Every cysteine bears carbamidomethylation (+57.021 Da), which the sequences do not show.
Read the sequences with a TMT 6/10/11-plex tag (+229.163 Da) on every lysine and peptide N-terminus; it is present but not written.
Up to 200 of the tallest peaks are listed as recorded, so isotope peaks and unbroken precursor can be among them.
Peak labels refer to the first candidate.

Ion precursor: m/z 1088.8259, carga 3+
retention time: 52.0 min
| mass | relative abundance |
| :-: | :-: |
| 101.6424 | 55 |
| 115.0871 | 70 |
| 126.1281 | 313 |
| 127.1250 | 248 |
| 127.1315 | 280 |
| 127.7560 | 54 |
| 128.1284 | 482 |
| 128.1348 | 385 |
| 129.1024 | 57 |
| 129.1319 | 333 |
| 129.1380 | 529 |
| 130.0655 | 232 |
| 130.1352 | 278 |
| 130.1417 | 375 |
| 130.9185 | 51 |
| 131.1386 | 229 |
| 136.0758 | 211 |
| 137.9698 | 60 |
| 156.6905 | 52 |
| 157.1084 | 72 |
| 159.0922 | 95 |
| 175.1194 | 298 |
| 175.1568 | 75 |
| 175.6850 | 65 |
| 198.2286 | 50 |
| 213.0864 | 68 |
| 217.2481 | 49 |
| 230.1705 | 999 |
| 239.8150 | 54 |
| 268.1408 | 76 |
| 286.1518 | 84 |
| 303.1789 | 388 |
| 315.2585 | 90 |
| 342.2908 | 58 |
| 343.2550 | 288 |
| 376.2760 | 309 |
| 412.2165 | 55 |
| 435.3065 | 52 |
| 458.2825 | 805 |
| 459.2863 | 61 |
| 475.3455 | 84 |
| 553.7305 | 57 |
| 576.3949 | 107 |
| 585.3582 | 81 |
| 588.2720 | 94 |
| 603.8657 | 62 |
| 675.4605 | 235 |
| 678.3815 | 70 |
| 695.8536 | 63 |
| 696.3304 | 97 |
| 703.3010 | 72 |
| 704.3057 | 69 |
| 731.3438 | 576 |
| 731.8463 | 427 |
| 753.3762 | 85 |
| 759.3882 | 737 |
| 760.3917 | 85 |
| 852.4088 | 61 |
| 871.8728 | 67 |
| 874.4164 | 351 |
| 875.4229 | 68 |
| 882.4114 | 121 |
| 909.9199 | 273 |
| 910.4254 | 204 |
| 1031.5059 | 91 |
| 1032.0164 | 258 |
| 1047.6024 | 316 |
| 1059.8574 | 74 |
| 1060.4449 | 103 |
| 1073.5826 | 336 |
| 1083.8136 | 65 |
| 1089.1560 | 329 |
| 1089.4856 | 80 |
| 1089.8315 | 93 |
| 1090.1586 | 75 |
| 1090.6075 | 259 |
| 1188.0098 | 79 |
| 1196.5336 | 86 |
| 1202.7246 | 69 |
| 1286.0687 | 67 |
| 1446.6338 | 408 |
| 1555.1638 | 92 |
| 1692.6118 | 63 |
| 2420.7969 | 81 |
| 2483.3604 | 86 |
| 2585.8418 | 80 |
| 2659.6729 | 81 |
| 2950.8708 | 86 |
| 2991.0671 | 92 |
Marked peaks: y1 (175.1194); y2 (303.1789); y5 (696.3304); y6 (882.4114); y9 (1196.5336); y11 (1446.6338); b1 (343.2550); b2 (458.2825); b4 (759.3882); b5 (874.4164); b10^2 (731.3438); b12^2 (852.4088); b13^2 (909.9199); y1-H2O (157.1084); y2-NH3 (286.1518); a1 (315.2585); imm. Y (136.0758); imm. W (159.0922); whole tag (230.1705); reporter ion (126.1281); reporter ion (127.1250); reporter ion (127.1315); reporter ion (128.1284); reporter ion (128.1348); reporter ion (129.1319); reporter ion (129.1380); reporter ion (130.1352); reporter ion (130.1417); reporter ion (131.1386); b2+i (459.2863); b10^2+i (731.8463); b4+i (760.3917); b5+i (875.4229); b13^2+i (910.4254)
Peptide call: LDWDDRTTNDLEDSYGQEWTYEQR, 99%
Mods: only the fixed ones
Chemical formula: C138[13C]4H203N36[15N]O52
Precursor mass error: +2.3 ppm
Share of listed intensity explained: 65%
Taxon: Mus musculus
Residues whose order the peaks leave open: W3-D4, R6-D10, L11-E12, S14-Y15, G16-E18, T20-E22

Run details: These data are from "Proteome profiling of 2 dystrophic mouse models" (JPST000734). The sample analysed here came from Mus musculus. Digestion enzyme: trypsin. Instrument: Q Exactive (fragmentation by HCD).